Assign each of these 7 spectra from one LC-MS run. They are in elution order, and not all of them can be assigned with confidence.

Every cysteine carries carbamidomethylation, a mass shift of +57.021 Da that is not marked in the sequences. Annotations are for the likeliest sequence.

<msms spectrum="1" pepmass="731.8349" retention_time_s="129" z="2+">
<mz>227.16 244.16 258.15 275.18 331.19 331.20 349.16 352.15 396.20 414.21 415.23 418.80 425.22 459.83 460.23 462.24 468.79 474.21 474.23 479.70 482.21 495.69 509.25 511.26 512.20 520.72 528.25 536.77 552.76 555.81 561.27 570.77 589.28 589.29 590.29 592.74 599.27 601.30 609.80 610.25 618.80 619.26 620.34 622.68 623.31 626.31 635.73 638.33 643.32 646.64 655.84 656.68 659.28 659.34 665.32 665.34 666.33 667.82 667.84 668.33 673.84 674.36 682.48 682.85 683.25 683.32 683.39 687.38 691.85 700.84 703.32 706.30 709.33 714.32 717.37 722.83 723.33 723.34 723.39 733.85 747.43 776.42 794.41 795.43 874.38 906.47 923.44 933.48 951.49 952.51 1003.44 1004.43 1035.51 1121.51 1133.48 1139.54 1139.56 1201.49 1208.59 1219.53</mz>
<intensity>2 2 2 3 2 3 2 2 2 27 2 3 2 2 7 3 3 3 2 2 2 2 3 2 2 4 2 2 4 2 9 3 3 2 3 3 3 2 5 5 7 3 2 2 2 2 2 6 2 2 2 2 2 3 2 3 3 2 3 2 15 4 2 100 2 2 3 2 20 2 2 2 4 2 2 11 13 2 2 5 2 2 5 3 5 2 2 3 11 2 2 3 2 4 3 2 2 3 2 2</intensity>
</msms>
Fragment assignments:
* 244.16 = y2 +PK
* 331.20 = y3 +S
* 460.23 = y4 +E
* 589.29 = y5 +E
* 717.37 = y6 +K
* 951.49 = y8 +PH
* 258.15 = b2 +RT
* 512.20 = b4 +SS[Phospho]
* 874.38 = b7 +PHK
* 1003.44 = b8 +E
* 1219.53 = b10 +ES
* 610.25 = b10(2+)
* 933.48 = y8-18
* 1208.59 = y11-98
* 414.21 = b4-98
* 511.26 = b5-98
* 776.42 = b7-98
* 1121.51 = b10-98
* 1201.49 = b10-18
* 561.27 = b10-98(2+)
* 609.80 = b11-98(2+)
* 682.85 = precursor-98(2+)
* 722.83 = precursor-18(2+)
* 723.33 = precursor-17(2+)
Candidate: RTSS[Phospho]PHKEESPK (prob. 90%) / RTS[Phospho]SPHKEESPK (prob. 5%)
Modifications: phosphorylation on S4
Intensity explained: 51%
From protein: Poly(A) polymerase alpha (PAPOLA, P51003)
Protein's organism: Homo sapiens
Order not shown by the fragments: R1-T2, S3-S4, P5-H6, P11-K12

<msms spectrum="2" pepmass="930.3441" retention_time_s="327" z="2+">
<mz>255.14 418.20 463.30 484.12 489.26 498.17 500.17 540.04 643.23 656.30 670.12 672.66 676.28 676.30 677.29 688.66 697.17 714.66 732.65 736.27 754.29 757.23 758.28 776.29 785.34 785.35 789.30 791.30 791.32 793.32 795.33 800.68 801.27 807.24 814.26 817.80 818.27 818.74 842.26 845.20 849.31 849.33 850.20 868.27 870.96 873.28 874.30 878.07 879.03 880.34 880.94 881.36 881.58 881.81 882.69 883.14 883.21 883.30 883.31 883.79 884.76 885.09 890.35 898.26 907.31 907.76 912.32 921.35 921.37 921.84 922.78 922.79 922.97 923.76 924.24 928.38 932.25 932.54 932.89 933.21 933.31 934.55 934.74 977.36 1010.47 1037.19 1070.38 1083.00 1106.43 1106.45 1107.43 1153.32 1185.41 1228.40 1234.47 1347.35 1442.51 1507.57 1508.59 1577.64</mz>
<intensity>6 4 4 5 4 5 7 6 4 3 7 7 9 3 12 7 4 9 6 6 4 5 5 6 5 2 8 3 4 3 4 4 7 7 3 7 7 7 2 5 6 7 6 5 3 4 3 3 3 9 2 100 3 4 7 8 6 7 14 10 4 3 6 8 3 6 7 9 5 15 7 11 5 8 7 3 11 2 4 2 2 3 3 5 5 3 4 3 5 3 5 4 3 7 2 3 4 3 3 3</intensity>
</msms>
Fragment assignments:
* 418.20 = y4
* 676.30 = y6 +EE
* 791.32 = y7 +D
* 1106.43 = y10 +EGE
* 1234.47 = y11 +Q
* 1507.57 = y14 +GSE
* 754.29 = b7
* 883.31 = b8 +E
* 1442.51 = b13
* 255.14 = b3-98
* 656.30 = b7-98
* 736.27 = b7-18
* 785.34 = b8-98
* 881.36 = precursor-98(2+)
* 921.35 = precursor-18(2+)
* 921.84 = precursor-17(2+)
* 1107.43 = y10 iso1
Candidate: KGS[Phospho]GSEQEGEDEEGGER (prob. 65%) / KGSGS[Phospho]EQEGEDEEGGER (prob. 25%)
From protein: RNA polymerase-associated protein CTR9 homolog (CTR9, Q6PD62)
Protein's organism: Homo sapiens

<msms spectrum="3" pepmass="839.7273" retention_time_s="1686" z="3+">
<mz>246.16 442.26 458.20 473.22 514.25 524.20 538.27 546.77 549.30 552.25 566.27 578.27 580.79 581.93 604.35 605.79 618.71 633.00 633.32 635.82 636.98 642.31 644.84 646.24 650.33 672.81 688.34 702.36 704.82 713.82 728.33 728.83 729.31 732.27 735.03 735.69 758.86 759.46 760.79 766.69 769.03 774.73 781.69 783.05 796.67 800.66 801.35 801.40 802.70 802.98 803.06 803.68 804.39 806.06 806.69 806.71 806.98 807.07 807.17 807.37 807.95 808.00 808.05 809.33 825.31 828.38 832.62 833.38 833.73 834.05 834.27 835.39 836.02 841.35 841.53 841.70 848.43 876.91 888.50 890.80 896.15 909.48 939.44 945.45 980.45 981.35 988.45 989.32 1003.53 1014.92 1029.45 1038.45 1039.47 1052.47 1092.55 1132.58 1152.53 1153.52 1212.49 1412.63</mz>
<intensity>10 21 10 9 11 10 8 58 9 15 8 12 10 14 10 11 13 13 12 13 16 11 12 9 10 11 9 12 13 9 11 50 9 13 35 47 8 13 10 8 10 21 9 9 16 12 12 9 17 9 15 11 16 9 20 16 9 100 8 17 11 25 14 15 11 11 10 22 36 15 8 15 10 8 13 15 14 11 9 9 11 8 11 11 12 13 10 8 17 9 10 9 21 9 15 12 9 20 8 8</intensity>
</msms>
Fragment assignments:
* 442.26 = y4
* 1092.55 = y10
* 546.77 = y10(2+)
* 644.84 = y12(2+) +PV
* 728.33 = y13(2+) +S[Phospho]
* 828.38 = y15(2+) +TV
* 876.91 = y16(2+) +P
* 1038.45 = b19(2+)
* 538.27 = y10-17(2+)
* 635.82 = y12-18(2+)
* 945.45 = b9-18
* 473.22 = b9-18(2+)
* 1212.49 = b11-17
* 566.27 = b11-98(2+)
* 704.82 = b13-17(2+)
* 1029.45 = b19-18(2+)
* 807.07 = precursor-98(3+)
* 833.73 = precursor-18(3+)
* 834.05 = precursor-17(3+)
Candidate: TLTGPKS[Phospho]PTVS[Phospho]PVPSHNQSPPTK (prob. 20%) / T[Phospho]LTGPKSPTVS[Phospho]PVPSHNQSPPTK (prob. 15%) / TLTGPKS[Phospho]PT[Phospho]VSPVPSHNQSPPTK (prob. 15%) / T[Phospho]LTGPKSPT[Phospho]VSPVPSHNQSPPTK (prob. 15%) / none of these (prob. 35%)

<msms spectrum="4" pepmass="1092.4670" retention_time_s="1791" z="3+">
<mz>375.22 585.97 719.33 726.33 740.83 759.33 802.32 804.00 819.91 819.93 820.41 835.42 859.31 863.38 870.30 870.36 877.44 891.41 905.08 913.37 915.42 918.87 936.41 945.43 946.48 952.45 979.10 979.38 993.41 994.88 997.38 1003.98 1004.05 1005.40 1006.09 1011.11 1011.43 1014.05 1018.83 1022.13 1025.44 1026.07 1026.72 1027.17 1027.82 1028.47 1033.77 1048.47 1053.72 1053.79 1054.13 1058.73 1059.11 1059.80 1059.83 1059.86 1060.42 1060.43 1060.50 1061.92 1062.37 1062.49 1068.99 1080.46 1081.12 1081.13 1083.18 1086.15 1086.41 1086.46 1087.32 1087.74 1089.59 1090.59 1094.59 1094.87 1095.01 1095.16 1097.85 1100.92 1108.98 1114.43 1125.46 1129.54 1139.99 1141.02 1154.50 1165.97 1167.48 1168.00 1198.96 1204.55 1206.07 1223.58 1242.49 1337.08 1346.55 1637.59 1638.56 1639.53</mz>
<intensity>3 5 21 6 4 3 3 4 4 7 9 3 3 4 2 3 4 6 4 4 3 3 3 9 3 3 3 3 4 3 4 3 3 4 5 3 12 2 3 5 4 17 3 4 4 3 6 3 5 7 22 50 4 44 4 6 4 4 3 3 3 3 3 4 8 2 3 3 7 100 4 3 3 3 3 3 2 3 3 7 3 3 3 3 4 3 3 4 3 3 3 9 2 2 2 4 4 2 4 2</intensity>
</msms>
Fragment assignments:
* 719.33 = y6
* 945.43 = y8 +PE
* 1129.54 = y10 +AL
* 819.93 = y15(2+)
* 877.44 = y16(2+) +D
* 1139.99 = y21(2+)
* 1011.11 = y27(3+)
* 997.38 = b8
* 1637.59 = b14
* 1165.97 = b21(2+)
* 979.38 = b8-18
* 1060.43 = b20-98(2+)
* 1100.92 = b20-17(2+)
* 1059.80 = precursor-98(3+)
* 1086.46 = precursor-18(3+)
Candidate: EDS[Phospho]KEAEKS[Phospho]GEATDGARPQALPEPMQESK (prob. 55%) / EDS[Phospho]KEAEKSGEAT[Phospho]DGARPQALPEPMQESK (prob. 35%)
From protein: Chromogranin-A (CHGA, P10645)
Protein's organism: Homo sapiens

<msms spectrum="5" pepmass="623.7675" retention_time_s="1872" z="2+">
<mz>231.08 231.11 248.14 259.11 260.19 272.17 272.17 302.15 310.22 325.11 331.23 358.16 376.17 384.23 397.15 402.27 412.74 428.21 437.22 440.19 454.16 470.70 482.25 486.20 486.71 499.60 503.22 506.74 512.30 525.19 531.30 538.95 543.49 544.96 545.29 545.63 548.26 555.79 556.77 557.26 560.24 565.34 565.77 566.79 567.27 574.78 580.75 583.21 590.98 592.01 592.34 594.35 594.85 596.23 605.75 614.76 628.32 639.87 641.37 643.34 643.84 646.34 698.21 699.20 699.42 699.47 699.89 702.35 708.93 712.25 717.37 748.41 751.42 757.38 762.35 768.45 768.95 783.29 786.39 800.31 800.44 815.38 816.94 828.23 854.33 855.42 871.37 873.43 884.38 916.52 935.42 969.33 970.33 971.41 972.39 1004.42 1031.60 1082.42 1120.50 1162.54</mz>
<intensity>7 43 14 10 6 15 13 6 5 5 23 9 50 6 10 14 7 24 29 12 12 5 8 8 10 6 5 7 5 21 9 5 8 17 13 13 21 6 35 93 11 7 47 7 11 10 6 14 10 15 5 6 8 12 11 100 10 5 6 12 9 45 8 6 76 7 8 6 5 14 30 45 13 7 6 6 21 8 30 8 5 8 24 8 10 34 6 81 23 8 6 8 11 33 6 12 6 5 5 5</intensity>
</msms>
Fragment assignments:
* 260.19 = y2 +LK
* 331.23 = y3 +A
* 402.27 = y4 +A
* 531.30 = y5 +E
* 646.34 = y6 +D
* 717.37 = y7 +A
* 884.38 = y8 +S[Phospho]
* 971.41 = y9 +S
* 486.20 = y9(2+)
* 628.32 = y6-18
* 786.39 = y8-98
* 873.43 = y9-98
* 437.22 = y9-98(2+)
* 259.11 = b2-17
* 503.22 = b5-98
* 698.21 = b6-18
* 699.20 = b6-17
* 828.23 = b7-17
* 969.33 = b9-18
* 970.33 = b9-17
* 1082.42 = b10-18
* 248.14 = a2
* 574.78 = precursor-98(2+)
* 614.76 = precursor-18(2+)
Candidate: QFSS[Phospho]ADEAALK (prob. 98%)
Modifications: phosphorylation on S4
Intensity explained: 33%
From protein: Methylcrotonoyl-CoA carboxylase beta chain, mitochondrial (MCCC2, Q9HCC0)
Protein's organism: Homo sapiens
Order not shown by the fragments: Q1-F2, L10-K11

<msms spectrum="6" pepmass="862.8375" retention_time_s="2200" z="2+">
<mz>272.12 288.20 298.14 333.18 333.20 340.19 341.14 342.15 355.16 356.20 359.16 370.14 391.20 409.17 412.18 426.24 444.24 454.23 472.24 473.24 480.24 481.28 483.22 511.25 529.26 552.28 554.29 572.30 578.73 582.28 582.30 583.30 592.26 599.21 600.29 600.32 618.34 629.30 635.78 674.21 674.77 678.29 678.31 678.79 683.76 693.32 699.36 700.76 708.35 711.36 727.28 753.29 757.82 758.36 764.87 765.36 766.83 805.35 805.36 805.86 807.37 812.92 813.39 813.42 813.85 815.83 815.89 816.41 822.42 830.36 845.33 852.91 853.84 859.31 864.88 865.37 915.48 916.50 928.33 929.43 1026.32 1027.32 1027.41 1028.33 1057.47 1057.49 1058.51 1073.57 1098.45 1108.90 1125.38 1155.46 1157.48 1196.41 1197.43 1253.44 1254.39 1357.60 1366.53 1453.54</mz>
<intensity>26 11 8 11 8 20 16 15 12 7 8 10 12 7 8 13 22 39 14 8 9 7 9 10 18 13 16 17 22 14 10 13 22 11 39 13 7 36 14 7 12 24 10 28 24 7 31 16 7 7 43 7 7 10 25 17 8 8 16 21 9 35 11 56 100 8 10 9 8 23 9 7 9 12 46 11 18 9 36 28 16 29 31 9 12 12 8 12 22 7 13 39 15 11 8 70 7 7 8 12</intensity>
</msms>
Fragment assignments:
* 333.18 = y3 +ASR
* 859.31 = y7
* 1026.32 = y8 +S[Phospho]
* 1125.38 = y9 +V
* 1196.41 = y10 +A
* 1253.44 = y11 +G
* 1366.53 = y12 +L
* 683.76 = y12(2+)
* 1453.54 = y13 +S
* 727.28 = y13(2+)
* 272.12 = b3 +DGV
* 359.16 = b4 +S
* 472.24 = b5 +L
* 529.26 = b6 +G
* 600.29 = b7 +A
* 699.36 = b8 +V
* 928.33 = y8-98
* 1027.41 = y9-98
* 1098.45 = y10-98
* 1155.46 = y11-98
* 674.77 = y12-18(2+)
* 678.29 = y13-98(2+)
* 341.14 = b4-18
* 454.23 = b5-18
* 511.25 = b6-18
* 582.28 = b7-18
* 444.24 = a5
* 572.30 = a7
* 813.85 = precursor-98(2+)
* 853.84 = precursor-18(2+)
* 678.79 = y13-98(2+) iso1
Candidate: DGVSLGAVS[Phospho]S[Phospho]TEEASR (prob. 45%) / DGVSLGAVS[Phospho]ST[Phospho]EEASR (prob. 30%) / DGVSLGAVS[Phospho]STEEAS[Phospho]R (prob. 20%)
From protein: Small integral membrane protein 1 (SMIM1, B2RUZ4)
Protein's organism: Homo sapiens

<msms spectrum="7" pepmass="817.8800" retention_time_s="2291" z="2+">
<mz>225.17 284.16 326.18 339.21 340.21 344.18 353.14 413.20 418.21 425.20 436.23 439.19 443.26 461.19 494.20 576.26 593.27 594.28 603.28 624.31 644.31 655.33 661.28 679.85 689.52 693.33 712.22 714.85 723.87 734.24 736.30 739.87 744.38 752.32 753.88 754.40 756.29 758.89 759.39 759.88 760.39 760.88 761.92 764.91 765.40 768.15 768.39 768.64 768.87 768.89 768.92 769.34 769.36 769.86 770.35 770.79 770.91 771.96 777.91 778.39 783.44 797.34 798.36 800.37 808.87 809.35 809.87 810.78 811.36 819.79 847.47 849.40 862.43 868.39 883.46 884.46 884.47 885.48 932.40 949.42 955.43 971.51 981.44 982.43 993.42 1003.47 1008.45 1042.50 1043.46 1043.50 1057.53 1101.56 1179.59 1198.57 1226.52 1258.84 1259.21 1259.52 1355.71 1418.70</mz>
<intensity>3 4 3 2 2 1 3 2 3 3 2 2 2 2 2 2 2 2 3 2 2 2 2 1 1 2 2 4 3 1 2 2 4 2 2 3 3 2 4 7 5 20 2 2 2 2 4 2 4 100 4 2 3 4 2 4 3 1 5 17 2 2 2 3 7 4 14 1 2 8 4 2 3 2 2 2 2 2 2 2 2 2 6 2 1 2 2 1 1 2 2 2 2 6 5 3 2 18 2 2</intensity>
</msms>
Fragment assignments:
* 769.34 = y7
* 1042.50 = y10 +SSV
* 1198.57 = y12 +GV
* 494.20 = b4
* 593.27 = b5 +V
* 981.44 = b9
* 752.32 = y7-17
* 339.21 = b3-98
* 576.26 = b5-17
* 425.20 = b8-17(2+)
* 883.46 = b9-98
* 768.89 = precursor-98(2+)
* 808.87 = precursor-18(2+)
* 809.35 = precursor-17(2+)
* 884.46 = b9-98 iso1
Candidate: RLS[Phospho]GVSSVDSAFSSR (prob. 85%) / none of these (prob. 15%)
Modifications: phosphorylation on S3
Intensity explained: 34%
From protein: Receptor-interacting serine/threonine-protein kinase 4 (RIPK4, P57078)
Protein's organism: Homo sapiens
Order not shown by the fragments: R1-S3, S6-V8, S10-R15

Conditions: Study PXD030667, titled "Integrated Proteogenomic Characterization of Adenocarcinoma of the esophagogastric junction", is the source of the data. The sample was prepared from Homo sapiens. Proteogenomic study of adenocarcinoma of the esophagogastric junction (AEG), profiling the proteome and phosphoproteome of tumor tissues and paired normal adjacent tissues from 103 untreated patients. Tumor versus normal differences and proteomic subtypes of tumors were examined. Protein digestion was performed with trypsin. Measured on autoflex.